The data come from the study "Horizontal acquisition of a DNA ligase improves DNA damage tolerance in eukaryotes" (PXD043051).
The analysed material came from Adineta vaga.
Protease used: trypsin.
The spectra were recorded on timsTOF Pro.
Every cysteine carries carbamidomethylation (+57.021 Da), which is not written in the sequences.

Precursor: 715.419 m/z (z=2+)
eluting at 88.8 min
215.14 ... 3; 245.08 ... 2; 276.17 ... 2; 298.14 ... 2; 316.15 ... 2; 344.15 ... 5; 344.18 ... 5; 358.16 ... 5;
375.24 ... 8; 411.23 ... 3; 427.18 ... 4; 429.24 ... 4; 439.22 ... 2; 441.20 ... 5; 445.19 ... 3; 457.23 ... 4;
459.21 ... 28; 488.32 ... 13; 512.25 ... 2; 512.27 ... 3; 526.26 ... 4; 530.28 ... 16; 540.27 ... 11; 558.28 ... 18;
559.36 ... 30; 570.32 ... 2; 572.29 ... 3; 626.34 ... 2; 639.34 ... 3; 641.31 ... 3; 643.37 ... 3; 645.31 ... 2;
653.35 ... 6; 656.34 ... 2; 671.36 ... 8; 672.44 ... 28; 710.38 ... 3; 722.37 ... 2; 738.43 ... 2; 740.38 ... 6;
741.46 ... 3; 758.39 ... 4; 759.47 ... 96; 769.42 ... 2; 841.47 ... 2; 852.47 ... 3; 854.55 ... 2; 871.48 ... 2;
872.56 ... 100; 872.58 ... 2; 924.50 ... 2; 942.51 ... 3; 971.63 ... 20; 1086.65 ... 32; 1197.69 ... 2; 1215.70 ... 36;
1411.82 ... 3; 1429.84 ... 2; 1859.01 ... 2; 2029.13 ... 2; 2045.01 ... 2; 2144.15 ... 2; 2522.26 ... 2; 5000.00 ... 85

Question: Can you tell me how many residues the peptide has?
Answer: A total of 13 residues.

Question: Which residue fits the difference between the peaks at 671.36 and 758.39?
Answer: Observed difference: 87.03. Matching residue: serine (S). Residue mass: 87.03.

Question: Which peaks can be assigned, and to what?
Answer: 215.14 b2, 245.08 internal-ED, 276.17 y2, 344.15 internal-EDV, 344.18 b3, 358.16 internal-LED, 375.24 y3, 441.20 b4-H2O, 457.23 internal-LEDV, 459.21 b4, 488.32 y4, 530.28 a5, 540.27 b5-H2O, 558.28 b5, 559.36 y5, 643.37 a6, 653.35 b6-H2O, 671.36 b6, 672.44 y6, 740.38 b7-H2O, 741.46 y7-H2O, 758.39 b7, 759.47 y7, 854.55 y8-H2O, 871.48 b8, 872.56 y8, 924.50 b9-H2O, 942.51 b9, 971.63 y9, 1086.65 y10, 1197.69 y11-H2O, 1215.70 y11

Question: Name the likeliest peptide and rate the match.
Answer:
  TLEDVLSLAIVTR (high)

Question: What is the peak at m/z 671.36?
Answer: m/z 671.36 is assigned as b6, that is, the first 6 residues (TLEDVL), charge 1+.

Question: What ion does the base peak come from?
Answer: m/z 872.56 is identified as y8, representing the last 8 residues (LSLAIVTR), charge 1+.

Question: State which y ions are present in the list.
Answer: y2, y3, y4, y5, y6, y7, y8, y9, y10 and y11.

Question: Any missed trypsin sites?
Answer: Missed sites: 0.